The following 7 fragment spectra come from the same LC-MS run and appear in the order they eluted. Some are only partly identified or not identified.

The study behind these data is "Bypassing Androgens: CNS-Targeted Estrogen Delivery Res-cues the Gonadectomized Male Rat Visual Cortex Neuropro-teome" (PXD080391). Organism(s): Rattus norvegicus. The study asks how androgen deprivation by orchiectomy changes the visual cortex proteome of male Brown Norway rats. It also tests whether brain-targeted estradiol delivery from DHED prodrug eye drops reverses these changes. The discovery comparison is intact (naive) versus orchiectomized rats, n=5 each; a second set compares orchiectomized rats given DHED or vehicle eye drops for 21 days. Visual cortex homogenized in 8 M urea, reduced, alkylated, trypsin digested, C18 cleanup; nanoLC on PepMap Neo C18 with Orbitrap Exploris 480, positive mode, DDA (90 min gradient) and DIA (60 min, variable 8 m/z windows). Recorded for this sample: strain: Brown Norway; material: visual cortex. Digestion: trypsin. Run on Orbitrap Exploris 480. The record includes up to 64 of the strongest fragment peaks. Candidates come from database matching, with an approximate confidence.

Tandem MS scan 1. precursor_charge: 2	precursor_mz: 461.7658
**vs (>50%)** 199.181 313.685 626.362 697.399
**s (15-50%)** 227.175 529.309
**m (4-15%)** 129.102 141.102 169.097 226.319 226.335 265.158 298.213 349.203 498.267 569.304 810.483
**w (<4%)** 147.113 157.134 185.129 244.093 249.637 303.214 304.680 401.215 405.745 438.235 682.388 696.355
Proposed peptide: none found

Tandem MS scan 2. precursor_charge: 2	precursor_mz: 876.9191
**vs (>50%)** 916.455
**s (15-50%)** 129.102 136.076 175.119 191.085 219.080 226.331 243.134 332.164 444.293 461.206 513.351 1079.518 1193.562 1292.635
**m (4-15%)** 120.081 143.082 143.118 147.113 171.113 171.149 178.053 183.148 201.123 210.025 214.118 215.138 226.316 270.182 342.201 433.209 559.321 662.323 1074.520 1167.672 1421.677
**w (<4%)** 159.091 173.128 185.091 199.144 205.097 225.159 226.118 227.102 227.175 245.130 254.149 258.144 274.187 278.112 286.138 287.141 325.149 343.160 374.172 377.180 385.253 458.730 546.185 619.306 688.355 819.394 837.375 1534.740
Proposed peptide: unassigned

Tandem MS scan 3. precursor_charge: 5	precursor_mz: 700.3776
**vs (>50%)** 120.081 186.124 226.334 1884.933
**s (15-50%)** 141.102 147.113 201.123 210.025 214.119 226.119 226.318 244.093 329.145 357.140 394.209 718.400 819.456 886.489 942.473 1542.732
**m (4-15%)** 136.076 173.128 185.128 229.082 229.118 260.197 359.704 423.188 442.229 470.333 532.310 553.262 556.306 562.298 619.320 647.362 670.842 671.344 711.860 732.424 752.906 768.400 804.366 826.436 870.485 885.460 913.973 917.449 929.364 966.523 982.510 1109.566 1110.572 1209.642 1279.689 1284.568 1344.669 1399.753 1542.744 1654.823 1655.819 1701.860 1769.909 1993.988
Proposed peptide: unidentified

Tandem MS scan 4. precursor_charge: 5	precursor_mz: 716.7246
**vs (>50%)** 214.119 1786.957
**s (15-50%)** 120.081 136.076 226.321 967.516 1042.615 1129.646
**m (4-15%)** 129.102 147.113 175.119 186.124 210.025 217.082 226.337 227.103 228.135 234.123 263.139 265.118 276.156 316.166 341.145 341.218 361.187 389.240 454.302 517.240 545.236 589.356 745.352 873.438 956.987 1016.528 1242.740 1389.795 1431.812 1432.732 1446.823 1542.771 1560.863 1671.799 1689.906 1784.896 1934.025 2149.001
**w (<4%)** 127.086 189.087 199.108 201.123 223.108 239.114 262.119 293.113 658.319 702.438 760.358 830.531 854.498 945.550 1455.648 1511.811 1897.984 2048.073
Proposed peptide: none found
Seems to contain ions of: VNFPENGFLSPDKLSLLEK [z=3] - 147.113 is y1, 214.119 is b2, 276.156 is y2, 361.187 is b3, 389.240 is y3, 589.356 is y5, 702.438 is y6, 830.531 is y7, 1042.615 is y9, 1129.646 is y10, 1389.795 is y12, 1446.823 is y13, 1560.863 is y14, 1689.906 is y15, 1786.957 is y16, 1934.025 is y17, 2048.073 is y18

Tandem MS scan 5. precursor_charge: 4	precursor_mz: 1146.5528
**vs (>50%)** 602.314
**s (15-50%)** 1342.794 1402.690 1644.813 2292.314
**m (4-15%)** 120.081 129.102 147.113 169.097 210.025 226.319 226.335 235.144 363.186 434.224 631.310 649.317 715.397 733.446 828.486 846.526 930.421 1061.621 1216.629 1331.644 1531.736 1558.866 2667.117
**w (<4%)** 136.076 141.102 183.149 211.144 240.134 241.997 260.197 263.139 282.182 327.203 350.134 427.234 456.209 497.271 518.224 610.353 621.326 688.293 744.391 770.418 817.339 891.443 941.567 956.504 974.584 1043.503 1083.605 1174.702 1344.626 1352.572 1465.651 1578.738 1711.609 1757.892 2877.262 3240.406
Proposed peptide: unknown
Seems to contain ions of: VYEGSILEADC[Carbamidomethyl]DILIPAASEK [z=2] - 147.113 is y1, 263.139 is b2, 363.186 is y3, 434.224 is y4, 602.314 is y6, 649.317 is b6, 715.397 is y7, 828.486 is y8, 891.443 is b8, 941.567 is y9, 1216.629 is y11, 1331.644 is y12, 1352.572 is b12, 1402.690 is y13, 1465.651 is b13, 1531.736 is y14, 1578.738 is b14, 1644.813 is y15, 1757.892 is y16

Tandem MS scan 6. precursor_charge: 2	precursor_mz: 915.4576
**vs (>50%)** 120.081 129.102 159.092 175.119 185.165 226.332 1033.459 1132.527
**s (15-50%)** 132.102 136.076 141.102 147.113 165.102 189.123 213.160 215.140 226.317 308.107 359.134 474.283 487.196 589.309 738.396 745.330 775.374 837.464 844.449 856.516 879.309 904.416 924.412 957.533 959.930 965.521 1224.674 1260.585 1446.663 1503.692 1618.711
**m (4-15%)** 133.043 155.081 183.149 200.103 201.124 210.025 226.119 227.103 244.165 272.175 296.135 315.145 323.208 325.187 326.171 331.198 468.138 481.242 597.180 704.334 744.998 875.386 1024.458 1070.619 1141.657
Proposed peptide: no confident match

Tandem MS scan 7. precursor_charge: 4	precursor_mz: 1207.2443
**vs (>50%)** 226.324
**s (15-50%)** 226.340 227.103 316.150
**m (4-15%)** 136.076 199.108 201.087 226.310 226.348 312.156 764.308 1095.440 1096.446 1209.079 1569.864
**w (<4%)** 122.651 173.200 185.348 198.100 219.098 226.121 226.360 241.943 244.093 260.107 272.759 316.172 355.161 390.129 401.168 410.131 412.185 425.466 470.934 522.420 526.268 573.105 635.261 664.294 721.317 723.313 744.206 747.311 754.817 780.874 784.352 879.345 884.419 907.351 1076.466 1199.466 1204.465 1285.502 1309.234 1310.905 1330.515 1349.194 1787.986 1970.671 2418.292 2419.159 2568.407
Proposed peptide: no reliable match